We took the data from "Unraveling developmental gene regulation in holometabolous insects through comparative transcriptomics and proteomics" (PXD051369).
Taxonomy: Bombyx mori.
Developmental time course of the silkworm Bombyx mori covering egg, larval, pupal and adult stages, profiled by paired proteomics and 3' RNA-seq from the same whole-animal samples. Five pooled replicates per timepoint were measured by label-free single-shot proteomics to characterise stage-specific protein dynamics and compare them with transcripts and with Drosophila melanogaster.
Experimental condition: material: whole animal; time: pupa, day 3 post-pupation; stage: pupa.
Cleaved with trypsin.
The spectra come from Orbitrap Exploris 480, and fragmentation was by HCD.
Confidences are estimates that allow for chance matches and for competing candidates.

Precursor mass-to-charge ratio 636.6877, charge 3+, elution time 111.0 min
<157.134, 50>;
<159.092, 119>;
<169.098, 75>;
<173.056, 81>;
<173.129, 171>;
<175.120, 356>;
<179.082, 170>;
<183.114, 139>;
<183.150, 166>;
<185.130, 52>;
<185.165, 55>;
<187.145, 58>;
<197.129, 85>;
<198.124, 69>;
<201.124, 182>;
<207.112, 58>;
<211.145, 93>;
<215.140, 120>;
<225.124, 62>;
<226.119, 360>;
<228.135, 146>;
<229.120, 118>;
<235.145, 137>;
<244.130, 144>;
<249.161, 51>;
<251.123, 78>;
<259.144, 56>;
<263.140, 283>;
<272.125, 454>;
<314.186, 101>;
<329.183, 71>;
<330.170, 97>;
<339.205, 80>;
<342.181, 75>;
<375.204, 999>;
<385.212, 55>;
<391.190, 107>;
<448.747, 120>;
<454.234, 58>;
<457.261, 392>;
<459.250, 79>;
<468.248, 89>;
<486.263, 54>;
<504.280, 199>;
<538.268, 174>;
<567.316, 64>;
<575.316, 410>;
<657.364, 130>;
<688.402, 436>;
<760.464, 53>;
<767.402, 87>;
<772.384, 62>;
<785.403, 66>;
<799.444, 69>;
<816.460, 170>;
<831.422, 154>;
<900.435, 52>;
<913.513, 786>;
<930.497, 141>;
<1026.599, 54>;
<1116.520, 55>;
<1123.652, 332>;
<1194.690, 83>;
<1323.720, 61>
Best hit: DGVLTVEAPLPQLAITDR, 0.99
Bonds covered: 14 of 17; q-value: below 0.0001; Measured neutral mass: 1907.041 Da
Assigned peaks:
| m/z | ion |
|---|---|
| 913.513 | y8 |
| 272.125 | b3 |
| 688.402 | y6 |
| 575.316 | y5 |
| 457.261 | y8^2+ |
| 226.119 | internal-PQ |
| 175.120 | y1 |
| 1123.652 | y10 |
| 504.280 | y4 |
| 201.124 | internal-TV |
| 173.129 | internal-TV-CO |
| 816.460 | y7 |
| 183.150 | internal-PL-CO |
| 244.130 | a3 |
| 183.114 | internal-TV-H2O |
| 215.140 | internal-LT |
| 448.747 | y8-NH3^2+ |
| 229.120 | internal-VE |
| 330.170 | internal-TVE |
| 211.145 | internal-PL |
| 468.248 | b5-H2O |
| 767.402 | b8-H2O |
| 197.129 | internal-LT-H2O |
| 1194.690 | y11 |
| 173.056 | b2 |
| 339.205 | internal-LPQ |
| 169.098 | internal-AP |
| 198.124 | internal-PQ-CO |
| 785.403 | b8 |
| 567.316 | b6-H2O |
| 1323.720 | y12 |
| 187.145 | internal-LT-CO |
| 385.212 | b4 |
| 486.263 | b5 |
| 1026.599 | y9 |
| 185.130 | internal-LA |
| 157.134 | internal-LA-CO |